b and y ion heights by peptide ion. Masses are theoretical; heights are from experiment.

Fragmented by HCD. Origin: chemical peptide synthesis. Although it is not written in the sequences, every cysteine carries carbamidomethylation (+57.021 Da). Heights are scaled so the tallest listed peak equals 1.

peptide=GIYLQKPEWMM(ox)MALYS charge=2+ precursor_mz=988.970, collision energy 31
171.113,0.15[b2] 269.113,0.42[y2] 334.176,1.00[b3] 447.260,0.42[b4]
558.298,0.11[b9^2] 575.319,0.23[b5] 623.818,0.07[b10^2] 697.336,0.49[b11^2]
703.414,0.07[b6] 762.856,0.10[b12^2] 929.509,0.10[b8] 1115.588,0.21[b9]
1246.629,0.20[b10] 1393.664,0.17[b11] 1530.679,0.05[y12] 1595.742,0.07[b13]

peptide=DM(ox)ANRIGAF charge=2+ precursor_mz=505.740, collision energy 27
166.086,0.51[y1] 237.123,0.15[y2] 263.070,0.33[b2] 294.145,0.06[y3]
302.629,0.03[b5^2] 334.107,0.06[b3] 359.171,0.01[b6^2] 387.682,0.12[b7^2]
407.229,0.05[y4] 423.200,0.11[b8^2] 448.150,0.01[b4] 448.226,0.03[y8^2]
563.330,0.08[y5] 604.251,0.14[b5] 677.373,0.31[y6] 717.335,0.19[b6]
748.410,1.00[y7] 774.356,0.19[b7] 845.393,0.34[b8]

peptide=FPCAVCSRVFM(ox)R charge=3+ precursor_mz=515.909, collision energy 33
175.119,0.07[y1] 245.128,0.08[b2] 405.159,0.05[b3] 406.216,0.02[y6^2]
469.223,0.02[y3] 476.196,0.01[b4] 486.231,0.07[y7^2] 489.718,0.01[b8^2]
535.765,0.14[y8^2] 568.291,0.01[y4] 571.284,0.46[y9^2] 612.786,0.01[b10^2]
651.299,1.00[y10^2] 699.826,0.38[y11^2]

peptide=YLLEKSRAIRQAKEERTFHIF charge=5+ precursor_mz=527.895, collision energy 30
166.086,1.00[y1] 277.155,0.56[b2] 279.170,0.51[y2] 410.727,0.04[y6^2]
416.229,0.04[y3] 475.248,0.46[y7^2] 519.281,0.08[b4] 562.993,0.06[b14^3]
639.336,0.04[y10^2] 740.746,0.11[b18^3] 749.410,0.06[y18^3] 786.433,0.46[b19^3]
787.105,0.43[y19^3]

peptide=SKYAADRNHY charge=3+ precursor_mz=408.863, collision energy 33
182.081,0.38[y1] 216.134,0.30[b2] 295.146,0.09[y4^2] 379.198,0.07[b3]
388.178,0.22[y6^2] 423.696,0.87[y7^2] 505.228,0.74[y8^2] 522.255,0.05[b9^2]
569.275,0.05[y9^2] 589.284,0.21[y4] 704.311,0.26[y5] 775.348,1.00[y6]
846.385,0.90[y7]

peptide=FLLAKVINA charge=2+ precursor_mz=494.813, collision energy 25
204.098,0.10[y2] 261.160,0.51[b2] 317.182,0.01[y3] 364.737,0.04[y7^2]
374.244,0.06[b3] 416.250,0.01[y4] 421.279,0.02[y8^2] 445.281,0.02[b4]
450.289,0.01[b8^2] 544.345,0.07[y5] 573.376,0.01[b5] 615.382,0.28[y6]
672.444,0.05[b6] 728.466,1.00[y7] 785.528,0.10[b7] 841.551,0.08[y8]
899.571,0.03[b8]

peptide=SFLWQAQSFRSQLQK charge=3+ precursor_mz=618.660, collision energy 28
147.113,0.06[y1] 235.108,0.44[b2] 275.171,0.03[y2] 348.192,0.12[b3]
388.255,0.01[y3] 453.761,0.01[y7^2] 497.277,0.05[y8^2] 534.271,0.03[b4]
561.307,0.05[y9^2] 596.825,0.30[y10^2] 603.346,0.02[y5] 660.855,0.63[y11^2]
662.330,0.01[b5] 733.367,0.01[b6] 753.894,1.00[y12^2] 759.447,0.01[y6]
790.404,0.01[b13^2] 810.436,0.75[y13^2] 883.970,0.01[y14^2] 906.516,0.01[y7]
993.548,0.03[y8] 1121.606,0.02[y9] 1192.643,0.04[y10] 1320.702,0.01[y11]

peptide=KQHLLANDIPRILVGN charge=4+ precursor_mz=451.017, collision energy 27
133.061,0.57[y1] 190.082,0.33[y2] 310.698,0.07[b5^2] 346.216,0.14[b6^2]
394.220,0.07[b3] 403.238,0.11[b7^2] 429.582,0.13[b11^3] 460.751,1.00[b8^2]
467.277,0.30[b12^3] 504.972,0.63[b13^3] 507.304,0.07[b4] 517.293,0.21[b9^2]
537.995,0.07[b14^3] 557.002,0.07[b15^3] 620.388,0.10[b5] 643.870,0.05[b11^2]
691.425,0.04[b6] 700.412,0.44[b12^2] 756.954,0.80[b13^2] 768.473,0.17[y7]
920.495,0.12[b8]

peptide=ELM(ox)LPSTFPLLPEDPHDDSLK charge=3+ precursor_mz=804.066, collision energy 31
147.113,0.10[y1] 243.134,0.11[b2] 260.197,0.06[y2] 347.229,0.07[y3]
357.674,0.03[y6^2] 390.169,0.47[b3] 406.201,0.10[y7^2] 462.256,0.08[y4]
463.714,0.02[y8^2] 503.253,0.06[b4] 576.762,0.36[y10^2] 600.306,0.02[b5]
633.304,0.07[y11^2] 714.342,0.06[y6] 788.386,0.03[b7] 811.394,0.94[y7]
811.907,0.05[y14^2] 917.458,0.06[b16^2] 926.421,0.10[y8] 935.454,0.13[b8]
954.473,0.09[y17^2] 1011.015,0.02[y18^2] 1055.464,0.05[y9] 1084.533,0.01[y19^2]
1145.591,0.02[b10] 1152.517,1.00[y10] 1265.601,0.10[y11] 1378.685,0.04[y12]
1475.738,0.25[y13] 1622.806,0.02[y14]